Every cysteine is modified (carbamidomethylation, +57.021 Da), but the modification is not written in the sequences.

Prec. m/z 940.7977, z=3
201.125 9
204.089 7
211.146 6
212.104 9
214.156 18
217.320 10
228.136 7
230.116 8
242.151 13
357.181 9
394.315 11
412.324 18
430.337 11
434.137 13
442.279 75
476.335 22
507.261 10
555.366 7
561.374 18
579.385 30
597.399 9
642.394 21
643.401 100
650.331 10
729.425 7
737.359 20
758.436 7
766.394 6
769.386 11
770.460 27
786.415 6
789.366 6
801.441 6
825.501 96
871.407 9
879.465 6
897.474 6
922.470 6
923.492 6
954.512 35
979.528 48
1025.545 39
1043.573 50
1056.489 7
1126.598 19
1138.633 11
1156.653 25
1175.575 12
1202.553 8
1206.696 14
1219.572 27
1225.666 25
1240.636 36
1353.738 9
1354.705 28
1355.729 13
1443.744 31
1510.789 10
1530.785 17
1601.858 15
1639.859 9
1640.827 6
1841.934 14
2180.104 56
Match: M[Oxidation]DGNPINLGQYPNSFICLQSLPIGR
Estimated probability: 90%
PTMs: oxidation on M1
Calculated mass: 2819.3735 Da
Precursor error: -0.8 ppm
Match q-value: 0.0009
Protein match: Mimecan (ogna, Q5BLC1)
Position in protein: 266-290
Neutral mass: 2819.371 Da
Residues whose order the peaks leave open: M1-N4, P5-L8, G9-Q10, P12-F15, C17-L18, P22-R25
Ions assigned: 442.279 is y_4, 555.366 is y_5, 642.394 is y_6, 770.460 is y_7, 1043.573 is y_9, 1156.653 is y_10, 1601.858 is y_14, 801.441 is y_14++, 434.137 is b_4, 871.407 is b_8, 1056.489 is b_10, 1219.572 is b_11, 1025.545 is y_9-H2O, 1138.633 is y_10-H2O

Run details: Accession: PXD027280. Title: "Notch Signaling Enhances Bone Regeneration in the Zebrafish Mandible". The biological material was derived from Danio rerio. Sample details: material: regenerating mandible tissue. Digestion of the proteins employed trypsin. Acquisition was done on Q Exactive HF. Fragment peaks have been charge-reduced to 1+ wherever their charge could be determined.